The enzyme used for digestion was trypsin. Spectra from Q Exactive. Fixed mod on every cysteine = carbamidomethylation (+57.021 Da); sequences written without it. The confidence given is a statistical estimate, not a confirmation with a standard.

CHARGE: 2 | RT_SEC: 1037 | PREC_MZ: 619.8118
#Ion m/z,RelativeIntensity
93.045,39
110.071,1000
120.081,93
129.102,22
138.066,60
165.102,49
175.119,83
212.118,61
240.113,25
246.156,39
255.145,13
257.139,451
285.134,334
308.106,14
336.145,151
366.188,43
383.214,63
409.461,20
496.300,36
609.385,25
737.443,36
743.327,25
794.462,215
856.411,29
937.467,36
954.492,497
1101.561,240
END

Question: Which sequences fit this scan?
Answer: HFCGGALIHAR
Estimated confidence: 0.99

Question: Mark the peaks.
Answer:
m/z 110.071: imm. H
m/z 120.081: imm. F
m/z 175.119: y1
m/z 246.156: y2
m/z 257.139: a2
m/z 285.134: b2
m/z 308.106: int FC
m/z 366.188: y3-NH3
m/z 383.214: y3
m/z 496.300: y4
m/z 609.385: y5
m/z 737.443: y7
m/z 743.327: b7
m/z 794.462: y8
m/z 856.411: b8
m/z 937.467: y9-NH3
m/z 954.492: y9
m/z 1101.561: y10

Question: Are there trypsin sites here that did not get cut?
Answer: No site was missed.

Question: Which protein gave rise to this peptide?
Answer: Azurocidin (AZU1, P20160), residues 50 to 60.